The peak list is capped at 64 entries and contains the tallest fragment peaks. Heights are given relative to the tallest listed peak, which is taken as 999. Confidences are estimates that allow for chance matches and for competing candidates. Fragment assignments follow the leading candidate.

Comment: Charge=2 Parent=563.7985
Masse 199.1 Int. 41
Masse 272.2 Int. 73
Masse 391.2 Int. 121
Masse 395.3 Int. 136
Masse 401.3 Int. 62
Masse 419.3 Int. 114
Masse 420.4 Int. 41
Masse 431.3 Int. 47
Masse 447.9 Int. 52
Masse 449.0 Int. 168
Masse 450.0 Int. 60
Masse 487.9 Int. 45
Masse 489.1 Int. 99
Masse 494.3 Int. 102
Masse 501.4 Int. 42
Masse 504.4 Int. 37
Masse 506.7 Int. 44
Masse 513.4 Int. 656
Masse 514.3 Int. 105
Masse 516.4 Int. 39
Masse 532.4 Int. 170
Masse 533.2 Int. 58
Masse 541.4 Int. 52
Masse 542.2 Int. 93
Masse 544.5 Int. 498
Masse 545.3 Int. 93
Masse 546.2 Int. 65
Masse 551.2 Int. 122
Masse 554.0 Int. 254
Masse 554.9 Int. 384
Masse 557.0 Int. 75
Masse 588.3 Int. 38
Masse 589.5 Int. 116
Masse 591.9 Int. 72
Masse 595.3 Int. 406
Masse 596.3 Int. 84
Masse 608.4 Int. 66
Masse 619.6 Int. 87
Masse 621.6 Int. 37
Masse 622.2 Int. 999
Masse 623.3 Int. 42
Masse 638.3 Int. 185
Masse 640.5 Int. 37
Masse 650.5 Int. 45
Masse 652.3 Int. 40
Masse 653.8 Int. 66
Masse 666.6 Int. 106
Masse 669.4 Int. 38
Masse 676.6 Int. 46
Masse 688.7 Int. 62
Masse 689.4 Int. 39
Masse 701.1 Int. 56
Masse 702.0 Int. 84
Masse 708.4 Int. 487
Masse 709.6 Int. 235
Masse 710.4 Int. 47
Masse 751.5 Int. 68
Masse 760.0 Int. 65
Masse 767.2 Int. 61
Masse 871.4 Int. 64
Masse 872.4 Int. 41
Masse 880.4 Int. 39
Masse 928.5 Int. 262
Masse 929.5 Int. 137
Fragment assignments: 395.3 y3, 494.3 y4, 595.3 y5, 708.4 y6, 871.4 y7, 928.5 y8, 513.4 y9 2+, 199.1 b2, 419.3 b4, 532.4 b5, 391.2 a4, 554.9 precursor-H2O 2+, 420.4 b4 iso1, 533.2 b5 iso1, 596.3 y5 iso1, 709.6 y6 iso1, 872.4 y7 iso1, 929.5 y8 iso1
Proposed peptides:
1) TPGYITVGYR (confidence 99%)
Precursor mass error: +0.5 ppm | Share of listed intensity explained: 43% | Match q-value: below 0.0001 | Precursor neutral mass: 1125.582 Da

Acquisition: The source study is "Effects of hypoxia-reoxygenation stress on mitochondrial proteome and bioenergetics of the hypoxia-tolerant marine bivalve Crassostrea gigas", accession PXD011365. Taxon: Magallana gigas. The digest was prepared with trypsin. Fragments were measured at unit resolution, so match them within 0.5 m/z.